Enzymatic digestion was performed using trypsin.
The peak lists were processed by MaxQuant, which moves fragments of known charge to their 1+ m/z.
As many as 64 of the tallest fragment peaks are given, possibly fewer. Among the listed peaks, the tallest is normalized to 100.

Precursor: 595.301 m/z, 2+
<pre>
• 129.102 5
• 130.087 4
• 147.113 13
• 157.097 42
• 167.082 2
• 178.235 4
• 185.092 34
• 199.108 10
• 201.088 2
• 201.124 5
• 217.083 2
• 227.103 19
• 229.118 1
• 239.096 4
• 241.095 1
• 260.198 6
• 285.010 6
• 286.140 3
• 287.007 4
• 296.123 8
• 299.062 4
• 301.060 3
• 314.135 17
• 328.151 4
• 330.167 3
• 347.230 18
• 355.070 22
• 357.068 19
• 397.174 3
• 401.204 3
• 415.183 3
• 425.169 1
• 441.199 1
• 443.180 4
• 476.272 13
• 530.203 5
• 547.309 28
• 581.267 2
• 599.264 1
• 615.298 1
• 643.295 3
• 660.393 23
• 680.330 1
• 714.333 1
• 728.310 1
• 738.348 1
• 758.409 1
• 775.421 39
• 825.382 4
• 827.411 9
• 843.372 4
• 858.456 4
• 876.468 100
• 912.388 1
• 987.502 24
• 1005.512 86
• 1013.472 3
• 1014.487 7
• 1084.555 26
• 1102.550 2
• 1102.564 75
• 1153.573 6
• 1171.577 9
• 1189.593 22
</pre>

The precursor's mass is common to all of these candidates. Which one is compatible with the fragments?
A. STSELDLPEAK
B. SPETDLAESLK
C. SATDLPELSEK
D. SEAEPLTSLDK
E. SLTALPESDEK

Option B.

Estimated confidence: secure, 99%
Peaks accounted for:
ion	m/z
y1-H2O	129.102
y1-NH3	130.087
y1	147.113
a2	157.097
b2-H2O	167.082
b2	185.092
internal PE-CO	199.108
internal AE	201.088
internal SL	201.124
internal TD	217.083
internal PE	227.103
internal DL	229.118
y2	260.198
a3	286.140
b3-H2O	296.123
b3	314.135
internal PET	328.151
internal TDL	330.167
y3	347.230
b4-H2O	397.174
internal TDLA	401.204
b4	415.183
internal PETD	443.180
y4	476.272
y5	547.309
a6	615.298
b6	643.295
y6	660.393
b7	714.333
y7	775.421
b8	843.372
y8-H2O	858.456
y8	876.468
b9-H2O	912.388
y9-H2O	987.502
y9	1005.512
y10-H2O	1084.555
y10	1102.564
parent	1189.593